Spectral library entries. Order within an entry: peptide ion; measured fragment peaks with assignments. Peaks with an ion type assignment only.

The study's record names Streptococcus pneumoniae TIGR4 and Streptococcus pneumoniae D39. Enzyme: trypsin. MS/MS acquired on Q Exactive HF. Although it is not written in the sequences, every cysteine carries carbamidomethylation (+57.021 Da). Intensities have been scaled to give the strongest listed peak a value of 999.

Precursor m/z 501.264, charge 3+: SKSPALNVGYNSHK
110.071(164) "imm(H)"
129.102(999) "y1-H2O"
136.076(418) "imm(Y)"
143.081(162) "b3-H2O^2+"
147.113(149) "y1"
216.133(220) "b2"
284.177(217) "y2"
471.250(151) "b5"
485.246(176) "y4"
698.377(128) "b7"
705.339(523) "y6"
804.401(198) "y7"
Match confidence: 99%

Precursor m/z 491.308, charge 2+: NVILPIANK
70.066(216) "imm(P)"
72.081(474) "imm(V)"
84.082(168) "imm(K-NH3)"
86.097(815) "imm(L/I)"
129.102(382) "y1-H2O"
147.113(133) "y1"
183.149(129) "internal LP-CO"
186.124(999) "a2"
211.145(94) "internal LP"
214.118(364) "b2"
261.157(89) "y2"
282.182(114) "internal PIA"
327.201(106) "b3"
332.191(156) "y3"
542.331(327) "y5"
Match confidence: 99%

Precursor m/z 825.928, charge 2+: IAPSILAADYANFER
175.118(190) "y1"
280.165(579) "internal PSI-H2O"
298.176(385) "internal PSI"
351.203(209) "b4-H2O"
636.318(159) "y5"
799.366(706) "y6"
914.390(237) "y7"
985.436(553) "y8"
1056.467(999) "y9"
1169.566(769) "y10"
Match confidence: 99%

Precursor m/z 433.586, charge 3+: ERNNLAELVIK
129.103(199) "y1-H2O"
147.114(176) "y1"
201.088(161) "internal AE"
243.134(131) "internal EL"
260.198(313) "y2"
314.172(488) "internal LAE"
359.265(147) "y3"
472.348(171) "y4"
486.240(227) "a4"
496.231(285) "b4-H2O"
514.236(999) "b4"
601.391(178) "y5"
627.320(213) "b5"
Match confidence: 99%